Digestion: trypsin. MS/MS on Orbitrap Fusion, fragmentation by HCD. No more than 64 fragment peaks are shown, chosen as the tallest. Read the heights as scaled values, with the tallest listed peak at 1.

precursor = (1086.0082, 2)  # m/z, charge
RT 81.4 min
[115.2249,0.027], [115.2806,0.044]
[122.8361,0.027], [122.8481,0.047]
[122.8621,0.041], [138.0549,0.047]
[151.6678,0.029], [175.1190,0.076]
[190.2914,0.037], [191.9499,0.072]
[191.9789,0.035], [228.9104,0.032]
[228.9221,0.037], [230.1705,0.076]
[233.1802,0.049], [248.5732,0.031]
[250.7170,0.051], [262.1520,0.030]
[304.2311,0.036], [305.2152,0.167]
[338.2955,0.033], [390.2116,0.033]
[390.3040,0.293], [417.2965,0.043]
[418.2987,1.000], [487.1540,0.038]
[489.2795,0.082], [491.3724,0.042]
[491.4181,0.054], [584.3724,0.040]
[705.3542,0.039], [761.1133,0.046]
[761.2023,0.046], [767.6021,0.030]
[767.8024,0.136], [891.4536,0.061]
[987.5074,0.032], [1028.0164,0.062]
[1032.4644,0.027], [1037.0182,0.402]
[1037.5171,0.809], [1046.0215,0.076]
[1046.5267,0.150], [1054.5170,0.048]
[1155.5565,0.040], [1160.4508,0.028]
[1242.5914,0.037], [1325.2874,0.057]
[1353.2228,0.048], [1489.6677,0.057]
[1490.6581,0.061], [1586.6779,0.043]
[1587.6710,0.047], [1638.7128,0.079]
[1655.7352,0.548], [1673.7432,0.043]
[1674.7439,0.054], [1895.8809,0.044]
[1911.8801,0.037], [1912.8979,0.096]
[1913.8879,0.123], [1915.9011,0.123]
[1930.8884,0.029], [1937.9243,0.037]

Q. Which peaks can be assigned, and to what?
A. 175.12 = y1; 262.15 = y2; 390.21 = y3; 489.28 = y4; 705.35 = y6; 891.45 = y8; 1054.52 = y9; 1155.56 = y10; 1242.59 = y11; 1489.67 = y13; 418.30 = b1; 1655.74 = y15-H3PO4; 584.37 = b3-H3PO4; 390.30 = a1; 1037.02 = precursor-H3PO4²⁺; 305.22 = tag ion; 1037.52 = precursor-H3PO4²⁺ isotope

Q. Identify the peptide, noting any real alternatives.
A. {"[TMTpro]-LPS[Phospho]C[Carbamidomethyl]SSTYSVSEVQSR": 0.90, "[TMTpro]-LPSC[Carbamidomethyl]S[Phospho]STYSVSEVQSR": 0.05}

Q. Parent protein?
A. Gephyrin (Gphn, Q8BUV3), residues 310 to 325.

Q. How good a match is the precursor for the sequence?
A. From the calculated m/z, 1086.0042, an error of +3.7 ppm follows.

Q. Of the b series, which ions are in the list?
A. b1.

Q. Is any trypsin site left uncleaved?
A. Missed cleavages: none.